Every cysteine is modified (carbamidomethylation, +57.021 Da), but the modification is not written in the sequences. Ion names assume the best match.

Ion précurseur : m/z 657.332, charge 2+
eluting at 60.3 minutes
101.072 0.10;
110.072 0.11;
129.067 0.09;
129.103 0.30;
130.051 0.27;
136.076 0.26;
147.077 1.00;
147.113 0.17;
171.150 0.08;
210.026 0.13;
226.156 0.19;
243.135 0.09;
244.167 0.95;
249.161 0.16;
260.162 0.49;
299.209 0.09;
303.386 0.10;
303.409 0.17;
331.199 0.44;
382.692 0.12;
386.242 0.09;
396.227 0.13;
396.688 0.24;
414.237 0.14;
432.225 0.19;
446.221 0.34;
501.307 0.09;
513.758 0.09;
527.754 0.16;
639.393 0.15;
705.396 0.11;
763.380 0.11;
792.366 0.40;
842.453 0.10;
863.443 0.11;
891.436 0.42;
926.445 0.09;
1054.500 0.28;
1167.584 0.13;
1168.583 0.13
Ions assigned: y1 +Q (147.077), y2 +L (260.162), b2 +GA (129.067), b8 (792.366), b8^2+ (396.688), b9 +V (891.436), b9^2+ (446.221), b10 +Y (1054.500), b10^2+ (527.754), b11 +L (1167.584), y1-17 (130.051), y2-17 (243.135), a2 (101.072), a9 (863.443), immonium H (110.072), immonium Y (136.076), b11 isotope (1168.583)
Assignment: GAGPEKDHVYLQ
Probability correct: 0.80

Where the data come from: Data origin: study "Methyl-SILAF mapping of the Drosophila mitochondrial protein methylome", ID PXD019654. The material is from Drosophila melanogaster. Proteins were subjected to digestion with trypsin. The data were collected using HCD fragmentation.